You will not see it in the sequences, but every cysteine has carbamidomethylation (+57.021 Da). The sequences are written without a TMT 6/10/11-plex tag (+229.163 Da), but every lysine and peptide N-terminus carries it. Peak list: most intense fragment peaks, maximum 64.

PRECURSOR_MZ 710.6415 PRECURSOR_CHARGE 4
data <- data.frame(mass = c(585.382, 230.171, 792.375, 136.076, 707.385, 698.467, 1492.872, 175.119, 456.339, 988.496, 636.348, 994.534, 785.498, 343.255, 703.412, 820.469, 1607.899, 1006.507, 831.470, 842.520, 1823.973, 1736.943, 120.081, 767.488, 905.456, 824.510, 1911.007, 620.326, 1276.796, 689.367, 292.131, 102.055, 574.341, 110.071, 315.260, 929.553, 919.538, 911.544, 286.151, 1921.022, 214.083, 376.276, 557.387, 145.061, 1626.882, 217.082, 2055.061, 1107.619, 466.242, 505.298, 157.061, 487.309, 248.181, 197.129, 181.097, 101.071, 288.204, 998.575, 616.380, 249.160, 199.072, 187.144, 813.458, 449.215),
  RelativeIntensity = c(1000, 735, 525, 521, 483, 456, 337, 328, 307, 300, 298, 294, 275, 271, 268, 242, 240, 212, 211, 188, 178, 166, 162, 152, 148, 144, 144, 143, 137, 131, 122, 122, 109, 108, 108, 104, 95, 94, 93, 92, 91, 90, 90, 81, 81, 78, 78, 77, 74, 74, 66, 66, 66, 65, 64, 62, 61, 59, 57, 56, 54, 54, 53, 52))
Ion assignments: immonium Q 101.071, immonium E 102.055, immonium Y 136.076, internal SG 145.061, y1 175.119, internal SE-18 199.072, internal SE 217.082, cleaved tag 230.171, y2-17 286.151, internal YQ 292.131, a1 315.260, b1 343.255, y3-17 449.215, b2 456.339, y3 466.242, internal EK 487.309, a3 557.387, internal SEK 574.341, b3 585.382, y5 636.348, internal DSEK 689.367, b4 698.467, y6 707.385, b5-18 767.488, b5 785.498, y7 820.469, b6-18 824.510, b6 842.520, b7-18 911.544, y8 919.538, b7 929.553, b8-18 998.575, y9 1276.796, y11 1492.872, y12 1607.899, y13 1736.943, y14 1823.973, y15 1911.007, b14 1921.022, y17 2055.061
Interpretation: ILELSGSSSEDSEKVIAGLYQR
Posterior probability: 99%
Runners-up: none in contention
Mods: only the fixed ones | Chemical formula: C118[13C]8H209N29[15N]2O42 | Theoretical neutral mass: 2838.5380 Da | Error: -0.4 ppm | Bonds covered: 18 of 21 | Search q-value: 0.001 | Protein match: DNA-dependent protein kinase catalytic subunit (PRKDC, P78527) | Location: 3359-3380 | Organism: Homo sapiens | Precursor neutral mass: 2838.537 Da | Order not shown by the fragments: S12-E13, G18-L19, Y20-Q21

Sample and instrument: Sample: Homo sapiens. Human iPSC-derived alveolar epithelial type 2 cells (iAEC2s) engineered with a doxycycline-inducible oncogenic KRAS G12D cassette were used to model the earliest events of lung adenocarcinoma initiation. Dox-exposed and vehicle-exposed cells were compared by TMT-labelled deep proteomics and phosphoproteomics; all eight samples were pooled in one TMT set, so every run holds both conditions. Sample conditions: strain: iPSC line with NKX2-1 GFP and SFTPC tdTomato reporters; material: iPSC-derived alveolar epithelial type 2 cells; genotype: doxycycline-inducible KRAS G12D in AAVS1; extract: whole proteome; tmt mix: doxycycline vs vehicle. The proteins had been digested by trypsin. Measurements were performed with Q Exactive HF-X as the instrument. Processing: isotope clusters collapsed and converted to charge 1; other peaks left as measured.